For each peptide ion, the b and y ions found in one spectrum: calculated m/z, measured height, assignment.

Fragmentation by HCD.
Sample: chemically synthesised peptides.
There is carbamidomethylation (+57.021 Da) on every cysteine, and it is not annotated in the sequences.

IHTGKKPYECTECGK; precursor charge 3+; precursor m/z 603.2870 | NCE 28
147.113 = 1 "y1"
204.134 = 2 "y2"
251.150 = 45 "b2"
352.198 = 5 "b3"
364.165 = 4 "y3"
463.266 = 1 "b8^2"
527.788 = 1 "b9^2"
572.226 = 7 "y9^2"
594.255 = 3 "y5"
636.273 = 5 "y10^2"
665.409 = 2 "b6"
722.848 = 3 "b12^2"
728.832 = 16 "y12^2"
754.286 = 5 "y6"
779.355 = 100 "y13^2"
831.374 = 2 "b14^2"
847.885 = 3 "y14^2"
883.328 = 3 "y7"
1046.392 = 2 "y8"
1143.445 = 13 "y9"
1271.539 = 2 "y10"

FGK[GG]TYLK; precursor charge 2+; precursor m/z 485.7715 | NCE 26
147.113 = 51 "y1"
205.097 = 20 "b2"
260.197 = 17 "y2"
383.727 = 16 "y5^2"
412.237 = 12 "y6^2"
423.260 = 14 "y3"
447.235 = 26 "b3"
524.308 = 43 "y4"
548.283 = 7 "b4"
711.346 = 17 "b5"
766.446 = 52 "y5"
823.467 = 100 "y6"

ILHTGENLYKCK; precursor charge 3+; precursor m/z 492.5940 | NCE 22
227.175 = 13 "b2"
307.143 = 3 "y2"
364.234 = 9 "b3"
383.198 = 2 "b7^2"
413.218 = 7 "y6^2"
435.238 = 4 "y3"
439.740 = 2 "b8^2"
465.282 = 2 "b4"
506.250 = 8 "y8^2"
556.774 = 30 "y9^2"
598.302 = 10 "y4"
625.303 = 100 "y10^2"
651.346 = 3 "b6"
681.845 = 16 "y11^2"
765.389 = 7 "b7"
878.473 = 3 "b8"